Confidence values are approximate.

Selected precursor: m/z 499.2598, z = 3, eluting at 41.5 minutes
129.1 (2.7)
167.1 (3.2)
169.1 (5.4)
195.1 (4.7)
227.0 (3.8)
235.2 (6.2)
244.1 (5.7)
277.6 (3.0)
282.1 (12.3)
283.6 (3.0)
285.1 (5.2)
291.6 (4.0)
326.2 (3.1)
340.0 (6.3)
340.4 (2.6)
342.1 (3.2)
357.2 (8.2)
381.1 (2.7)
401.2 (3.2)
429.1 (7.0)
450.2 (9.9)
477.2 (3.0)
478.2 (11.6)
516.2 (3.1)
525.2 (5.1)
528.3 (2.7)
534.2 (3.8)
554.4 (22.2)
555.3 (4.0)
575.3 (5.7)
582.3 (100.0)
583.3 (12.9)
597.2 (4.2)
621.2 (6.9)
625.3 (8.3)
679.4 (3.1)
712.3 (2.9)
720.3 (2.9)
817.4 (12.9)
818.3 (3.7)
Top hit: SRLPAGPPVSGHFSS
Confidence: almost certain, 99%
Could also be: none found
Cleavages seen: 9 of 14
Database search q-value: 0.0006
Identified fragments: 227.0 b2-NH3+ | 244.1 b2+ | 291.6 b6++ | 357.2 b3+ | 477.2 y4+ | 516.2 y5-H2O+ | 525.2 b5+ | 534.2 y5+ | 554.4 a6+ | 582.3 b6+ | 583.3 b6+ M+1 | 621.2 y6+ | 679.4 b7+ | 720.3 y7+ | 817.4 y8+ | 818.3 y8+ M+1

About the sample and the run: Peptides were produced with trypsin as the protease. The fragments were produced by HCD. Fragments were measured at unit resolution, so match them within 0.5 m/z.